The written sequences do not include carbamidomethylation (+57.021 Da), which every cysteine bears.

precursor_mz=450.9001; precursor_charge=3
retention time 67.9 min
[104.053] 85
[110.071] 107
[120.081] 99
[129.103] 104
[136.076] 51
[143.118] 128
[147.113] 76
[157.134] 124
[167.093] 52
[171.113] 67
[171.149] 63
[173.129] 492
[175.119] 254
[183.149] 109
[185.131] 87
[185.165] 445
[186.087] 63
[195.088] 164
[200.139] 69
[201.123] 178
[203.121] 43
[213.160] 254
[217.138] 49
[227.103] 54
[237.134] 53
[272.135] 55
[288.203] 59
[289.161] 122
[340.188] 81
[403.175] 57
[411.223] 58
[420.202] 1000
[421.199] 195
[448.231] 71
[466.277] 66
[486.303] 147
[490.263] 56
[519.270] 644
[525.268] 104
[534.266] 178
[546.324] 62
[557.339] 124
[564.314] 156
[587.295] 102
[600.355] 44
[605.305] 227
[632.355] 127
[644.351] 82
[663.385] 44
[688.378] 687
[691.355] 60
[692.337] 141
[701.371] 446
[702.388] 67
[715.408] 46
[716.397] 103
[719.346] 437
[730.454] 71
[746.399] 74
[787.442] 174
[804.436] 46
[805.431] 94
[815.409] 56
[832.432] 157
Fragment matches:
m/z 175.12: y1
m/z 289.16: y2
m/z 420.20: y3
m/z 519.27: y4
m/z 632.36: y5
m/z 746.40: y6
m/z 195.09: b2
m/z 534.27: b5
m/z 605.31: b6
m/z 719.35: b7
m/z 832.43: b8
m/z 272.14: y2-NH3
m/z 403.18: b4-H2O
m/z 587.30: b6-H2O
m/z 815.41: b8-NH3
m/z 167.09: a2
m/z 691.36: a7
m/z 804.44: a8
m/z 340.19: int. PEL
m/z 411.22: int. PELA
m/z 525.27: int. PELAN
m/z 104.05: imm. M
m/z 110.07: imm. H
Best match: GHPELANLVMNR (0.90)
PTMs: none; Formula: C57H95N19O17S; Precursor error: -6.6 ppm; Bonds covered: 8 of 11; Measured neutral mass: 1349.678 Da

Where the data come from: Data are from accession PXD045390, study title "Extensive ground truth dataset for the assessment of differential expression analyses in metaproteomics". Digestion: trypsin. Instrument and fragmentation method: Orbitrap Exploris 480, HCD.